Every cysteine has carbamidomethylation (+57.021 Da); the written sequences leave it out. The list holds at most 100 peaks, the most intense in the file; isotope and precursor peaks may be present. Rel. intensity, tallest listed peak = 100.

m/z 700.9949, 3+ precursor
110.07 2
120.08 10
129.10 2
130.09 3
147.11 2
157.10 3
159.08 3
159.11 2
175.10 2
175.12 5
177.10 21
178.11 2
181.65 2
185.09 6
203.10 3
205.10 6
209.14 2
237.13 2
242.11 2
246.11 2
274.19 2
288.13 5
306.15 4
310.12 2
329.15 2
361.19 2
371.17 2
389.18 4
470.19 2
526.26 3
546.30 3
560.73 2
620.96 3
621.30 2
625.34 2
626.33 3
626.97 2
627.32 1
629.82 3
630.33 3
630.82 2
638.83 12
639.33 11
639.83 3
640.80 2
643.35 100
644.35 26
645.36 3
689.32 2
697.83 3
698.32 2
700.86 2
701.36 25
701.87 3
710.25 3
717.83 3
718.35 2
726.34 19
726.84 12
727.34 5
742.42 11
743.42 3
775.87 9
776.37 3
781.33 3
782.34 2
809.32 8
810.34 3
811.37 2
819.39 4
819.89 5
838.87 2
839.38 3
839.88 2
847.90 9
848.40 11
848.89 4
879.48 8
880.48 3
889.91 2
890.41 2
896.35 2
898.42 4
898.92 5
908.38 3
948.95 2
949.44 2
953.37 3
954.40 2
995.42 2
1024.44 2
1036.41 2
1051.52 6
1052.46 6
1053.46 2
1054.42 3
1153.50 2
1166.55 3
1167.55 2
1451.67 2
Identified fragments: immonium H 110.07; immonium F 120.08; internal-VG-28 129.10; internal-VG 157.10; internal-TG 159.08; y_1 175.12; a_2 177.10; a_2+i 178.11; internal-TT-18 185.09; internal-TT 203.10; b_2 205.10; internal-HV 237.13; internal-PGS 242.11; internal-TGS 246.11; y_2 274.19; b_3-18 288.13; b_3 306.15; internal-GDH 310.12; b_4-18 389.18; y_10^2 526.26; y_5 546.30; y_6-18 625.34; y_6-17 626.33; y_12^2 640.80; y_6 643.35; y_6+i 644.35; y_6+2i 645.36; b_8-18 689.32; y_13^2 697.83; y_14-17^2 717.83; y_14^2 726.34; y_14^2+i 726.84; y_14^2+2i 727.34; y_7 742.42; y_7+i 743.42; y_15^2 775.87; y_15^2+i 776.37; y_16^2 819.39; y_16^2+i 819.89; y_17-17^2 839.38; y_17-17^2+i 839.88; y_17^2 847.90; y_17^2+i 848.40; y_17^2+2i 848.89; y_8 879.48; y_8+i 880.48; y_18-17^2 889.91; y_18-17^2+i 890.41; y_18^2 898.42; y_18^2+i 898.92; y_19^2 948.95; y_10 1051.52; y_11 1166.55; y_11+i 1167.55; y_14 1451.67
Likeliest peptide: GFTTGSVGNNDGDHVPGSQVR (0.99)
Mods: none
Error: +0.4 ppm
Share of listed intensity explained: 71%
Bond coverage: 16 of 20
Precursor neutral mass: 2099.963 Da
Order not shown by the fragments: G1-F2, G12-D13, G17-Q19

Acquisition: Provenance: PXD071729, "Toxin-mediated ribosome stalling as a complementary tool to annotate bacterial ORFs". Sample organism: Mycobacterium tuberculosis H37Rv. The peptides result from digestion with trypsin. Source instrument: Orbitrap Eclipse.